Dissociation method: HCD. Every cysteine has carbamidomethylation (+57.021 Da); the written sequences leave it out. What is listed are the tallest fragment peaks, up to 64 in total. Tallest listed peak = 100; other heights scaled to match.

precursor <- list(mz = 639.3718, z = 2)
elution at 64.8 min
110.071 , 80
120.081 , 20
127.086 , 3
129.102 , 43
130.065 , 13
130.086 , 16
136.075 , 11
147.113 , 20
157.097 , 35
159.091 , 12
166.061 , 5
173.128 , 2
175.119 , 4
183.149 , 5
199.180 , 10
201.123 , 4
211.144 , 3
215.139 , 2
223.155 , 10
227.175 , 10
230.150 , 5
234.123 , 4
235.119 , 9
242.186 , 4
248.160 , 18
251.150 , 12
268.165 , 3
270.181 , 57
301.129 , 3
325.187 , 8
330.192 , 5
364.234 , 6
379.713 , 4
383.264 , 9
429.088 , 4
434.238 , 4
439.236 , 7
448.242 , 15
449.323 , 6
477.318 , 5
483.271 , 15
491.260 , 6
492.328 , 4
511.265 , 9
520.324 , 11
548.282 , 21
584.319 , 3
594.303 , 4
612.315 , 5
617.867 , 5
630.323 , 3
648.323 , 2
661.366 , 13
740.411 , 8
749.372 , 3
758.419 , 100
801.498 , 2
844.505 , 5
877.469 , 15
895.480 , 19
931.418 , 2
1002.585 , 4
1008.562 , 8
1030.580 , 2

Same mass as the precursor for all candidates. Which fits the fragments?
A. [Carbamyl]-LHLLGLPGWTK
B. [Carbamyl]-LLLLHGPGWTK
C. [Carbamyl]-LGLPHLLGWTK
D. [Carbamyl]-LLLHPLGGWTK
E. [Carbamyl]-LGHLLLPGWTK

[Carbamyl]-LLLHPLGGWTK, option D. Matched ions (b and y): 10 for A, 12 for B, 7 for C, 17 for D and 7 for E.

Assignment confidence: secure
Fragment ions: 147.113 [y(1)], 248.160 [y(2)], 434.238 [y(3)], 491.260 [y(4)], 548.282 [y(5)], 661.366 [y(6)], 758.419 [y(7)], 379.713 [y(7) 2+], 895.480 [y(8)], 448.242 [y(8) 2+], 1008.562 [y(9)], 157.097 [b(1)], 270.181 [b(2)], 383.264 [b(3)], 520.324 [b(4)], 844.505 [b(8)], 1030.580 [b(9)], 130.086 [y(1)-NH3], 230.150 [y(2)-H2O], 740.411 [y(7)-H2O], 877.469 [y(8)-H2O], 439.236 [y(8)-H2O 2+], 129.102 [a(1)], 242.186 [a(2)], 492.328 [a(4)], 1002.585 [a(9)], 183.149 [int. PL-CO], 199.180 [int. LL-CO], 211.144 [int. PL], 223.155 [int. LH-CO], 227.175 [int. LL], 235.119 [int. HP], 251.150 [int. LH], 268.165 [int. PLG], 301.129 [int. GGW], 325.187 [int. PLGG], 364.234 [int. LLH], 511.265 [int. PLGGW], 612.315 [int. PLGGWT], 110.071 [imm(H)], 159.091 [imm(W)]